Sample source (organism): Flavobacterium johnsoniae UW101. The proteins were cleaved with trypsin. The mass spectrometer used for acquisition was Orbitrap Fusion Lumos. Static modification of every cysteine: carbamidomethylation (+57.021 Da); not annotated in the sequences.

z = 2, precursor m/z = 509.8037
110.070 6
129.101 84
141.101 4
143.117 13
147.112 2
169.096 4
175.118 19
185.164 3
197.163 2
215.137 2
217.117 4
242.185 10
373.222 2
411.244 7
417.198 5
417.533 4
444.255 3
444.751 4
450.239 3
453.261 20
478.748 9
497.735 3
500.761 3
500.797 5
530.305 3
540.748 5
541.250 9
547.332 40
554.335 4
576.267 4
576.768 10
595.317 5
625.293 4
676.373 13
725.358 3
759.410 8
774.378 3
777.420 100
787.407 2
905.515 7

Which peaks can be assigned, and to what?
777.42 is y(6), 547.33 is y(4), 453.26 is y(7)(2+), 175.12 is y(1), 676.37 is y(5), 242.19 is b(2), 759.41 is y(6)-18, 905.52 is y(7), 500.80 is parent-18(2+), 444.75 is y(7)-17(2+), 530.31 is y(4)-17, 444.26 is y(7)-18(2+), 373.22 is internal PFK

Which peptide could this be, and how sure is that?
IKTEPFKR
P(correct): 99%

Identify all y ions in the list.
y1, y4, y5, y6 and y7.